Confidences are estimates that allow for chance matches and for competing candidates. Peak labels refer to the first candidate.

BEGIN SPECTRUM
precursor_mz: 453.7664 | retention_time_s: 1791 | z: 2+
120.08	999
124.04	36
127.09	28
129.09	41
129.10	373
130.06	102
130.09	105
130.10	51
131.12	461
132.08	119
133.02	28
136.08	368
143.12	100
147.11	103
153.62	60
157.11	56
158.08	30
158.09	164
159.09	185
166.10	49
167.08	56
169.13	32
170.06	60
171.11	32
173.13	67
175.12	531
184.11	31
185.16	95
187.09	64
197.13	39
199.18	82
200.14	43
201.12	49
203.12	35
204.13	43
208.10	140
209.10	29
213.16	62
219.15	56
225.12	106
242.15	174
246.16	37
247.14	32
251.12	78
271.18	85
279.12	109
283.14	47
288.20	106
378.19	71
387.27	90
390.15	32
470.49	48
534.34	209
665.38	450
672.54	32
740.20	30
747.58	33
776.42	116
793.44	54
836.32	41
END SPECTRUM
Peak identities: 175.12: y1; 288.20: y2; 387.27: y3; 534.34: y4; 665.38: y5; 793.44: y6; 242.15: b2; 157.11: y1-18; 158.09: y1-17; 271.18: y2-17; 225.12: b2-17; 185.16: internal-VL-28; 213.16: internal-VL; 219.15: internal-FV-28; 247.14: internal-FV; 251.12: internal-MF-28; 279.12: internal-MF; 378.19: internal-MFV; 120.08: immonium F
Leading candidate: LQMFVLR
Match probability: 0.99
Elemental formula: C42H71N11O9S
Monoisotopic mass: 905.5157 Da
Precursor error: +2.8 ppm
Explained intensity: 50%
Bond coverage: 6 of 6
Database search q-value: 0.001
Residues whose order the peaks leave open: none

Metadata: For digestion, trypsin was used. Fragmentation was carried out by HCD, with Q Exactive as the instrument.